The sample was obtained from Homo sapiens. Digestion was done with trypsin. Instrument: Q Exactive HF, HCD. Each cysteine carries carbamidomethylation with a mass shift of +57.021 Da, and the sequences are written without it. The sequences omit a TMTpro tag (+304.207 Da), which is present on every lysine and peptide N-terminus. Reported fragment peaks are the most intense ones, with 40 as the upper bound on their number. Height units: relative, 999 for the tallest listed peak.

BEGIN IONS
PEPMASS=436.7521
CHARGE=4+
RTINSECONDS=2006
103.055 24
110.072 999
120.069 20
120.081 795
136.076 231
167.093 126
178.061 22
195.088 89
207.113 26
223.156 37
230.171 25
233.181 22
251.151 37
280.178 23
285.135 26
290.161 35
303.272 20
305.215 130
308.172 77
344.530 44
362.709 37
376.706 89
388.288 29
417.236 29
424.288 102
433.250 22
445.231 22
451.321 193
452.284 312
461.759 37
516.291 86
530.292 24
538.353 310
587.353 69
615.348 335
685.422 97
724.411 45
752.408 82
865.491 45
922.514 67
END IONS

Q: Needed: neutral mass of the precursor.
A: 1742.979 Da, from (m/z − 1.00728) × 4.

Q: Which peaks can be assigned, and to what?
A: 451.321 is y1, 538.353 is y2, 685.422 is y3, 452.284 is b1, 615.348 is b2, 752.408 is b3, 376.706 is b3^2+, 865.491 is b4, 433.250 is b4^2+, 922.514 is b5, 461.759 is b5^2+, 530.292 is b6^2+, 424.288 is a1, 587.353 is a2, 724.411 is a3, 167.093 is internal GH-CO, 195.088 is internal GH, 223.156 is internal HL-CO, 251.151 is internal HL, 285.135 is internal HF, 308.172 is internal HLG, 445.231 is internal HLGH, 110.072 is H immonium, 120.081 is F immonium, 136.076 is Y immonium, 305.215 is tag ion

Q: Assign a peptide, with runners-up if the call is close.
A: FYHLGHFSK (0.99)